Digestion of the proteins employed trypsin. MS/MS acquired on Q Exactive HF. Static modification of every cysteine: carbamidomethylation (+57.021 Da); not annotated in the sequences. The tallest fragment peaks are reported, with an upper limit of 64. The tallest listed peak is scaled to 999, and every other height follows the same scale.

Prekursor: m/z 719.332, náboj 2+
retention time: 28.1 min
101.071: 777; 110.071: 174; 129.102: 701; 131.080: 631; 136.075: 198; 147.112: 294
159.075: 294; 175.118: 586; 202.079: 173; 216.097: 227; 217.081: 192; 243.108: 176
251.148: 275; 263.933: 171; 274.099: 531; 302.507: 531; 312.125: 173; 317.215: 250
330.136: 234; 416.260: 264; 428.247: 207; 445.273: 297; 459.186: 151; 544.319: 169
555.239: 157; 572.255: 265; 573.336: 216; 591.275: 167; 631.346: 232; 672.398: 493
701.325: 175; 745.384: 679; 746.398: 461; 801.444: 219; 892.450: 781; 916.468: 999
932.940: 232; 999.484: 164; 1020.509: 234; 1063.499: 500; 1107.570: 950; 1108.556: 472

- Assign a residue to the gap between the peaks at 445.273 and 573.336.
  Gap: 128.063 | Match: glutamine (Q) | Residue mass: 128.059

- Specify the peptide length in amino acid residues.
  Residues: 13.

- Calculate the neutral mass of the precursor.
  The calculation (m/z − 1.00728) × 2 returns 1436.649 Da.

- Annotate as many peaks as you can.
  147.11 -> y1 | 317.22 -> y3 | 445.27 -> y4 | 573.34 -> y5 | 672.40 -> y6 | 801.44 -> y7 | 916.47 -> y8 | 1063.50 -> y9 | 159.08 -> b2 | 274.10 -> b3 | 129.10 -> y1-H2O | 428.25 -> y4-NH3 | 131.08 -> a2 | 101.07 -> Imm-Q

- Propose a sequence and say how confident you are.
  SADTM[+15.9949]DEVQQGLK
Confidence: firm
Apparently also in the isolation window: NSQSQFNSQGALR (2+, m/z 718.85): 175.12 -> y1 | 202.08 -> b2 | 330.14 -> b3 | 416.26 -> y4 | 544.32 -> y5 | 631.35 -> y6 | 1020.51 -> y9